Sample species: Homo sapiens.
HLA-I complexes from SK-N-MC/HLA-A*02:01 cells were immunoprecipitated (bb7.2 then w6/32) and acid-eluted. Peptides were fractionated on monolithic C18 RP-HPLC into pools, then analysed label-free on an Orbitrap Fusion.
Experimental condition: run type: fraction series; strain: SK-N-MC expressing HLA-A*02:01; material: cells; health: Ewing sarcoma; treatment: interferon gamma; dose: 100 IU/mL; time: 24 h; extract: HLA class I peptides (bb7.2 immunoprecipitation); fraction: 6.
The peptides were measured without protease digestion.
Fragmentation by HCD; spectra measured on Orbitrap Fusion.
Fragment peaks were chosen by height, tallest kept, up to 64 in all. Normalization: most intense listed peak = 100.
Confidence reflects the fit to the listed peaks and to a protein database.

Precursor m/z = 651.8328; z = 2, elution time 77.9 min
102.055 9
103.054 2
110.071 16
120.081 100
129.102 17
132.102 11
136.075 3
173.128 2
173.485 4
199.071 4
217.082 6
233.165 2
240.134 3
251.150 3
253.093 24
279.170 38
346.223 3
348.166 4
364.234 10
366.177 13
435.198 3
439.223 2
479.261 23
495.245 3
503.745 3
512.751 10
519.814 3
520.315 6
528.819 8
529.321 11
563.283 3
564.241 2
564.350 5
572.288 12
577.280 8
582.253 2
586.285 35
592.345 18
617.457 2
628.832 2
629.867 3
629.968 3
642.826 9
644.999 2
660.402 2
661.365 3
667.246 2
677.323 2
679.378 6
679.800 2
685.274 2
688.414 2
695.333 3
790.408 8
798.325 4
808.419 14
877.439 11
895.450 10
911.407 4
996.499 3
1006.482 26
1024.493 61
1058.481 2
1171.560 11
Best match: LLHDISESEFL
Probability: 0.99
Modified residues: none
Elemental formula: C59H91N13O20
Theoretical neutral mass: 1301.6503 Da
Precursor mass error: +0.5 ppm
Explained intensity: 81%
Bonds covered: 8 of 10
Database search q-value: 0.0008
Protein's organism: Homo sapiens
Peak labels:
132.102,y(1)+
279.170,y(2)+
495.245,y(4)+
364.234,b(3)+
479.261,b(4)+
592.345,b(5)+
679.378,b(6)+
808.419,b(7)+
895.450,b(8)+
1024.493,b(9)+
512.751,b(9)++
1171.560,b(10)+
586.285,b(10)++
1058.481,y(9)-H2O+
346.223,b(3)-H2O+
661.365,b(6)-H2O+
790.408,b(7)-H2O+
877.439,b(8)-H2O+
439.223,b(8)-H2O++
1006.482,b(9)-H2O+
503.745,b(9)-H2O++
577.280,b(10)-H2O++
564.350,a(5)+
996.499,a(9)+
642.826,p-H2O++
199.071,int. SE-H2O
217.082,int. SE
251.150,int. LH
253.093,int. HD
366.177,int. LHD
102.055,imm(E)
110.071,imm(H)
120.081,imm(F)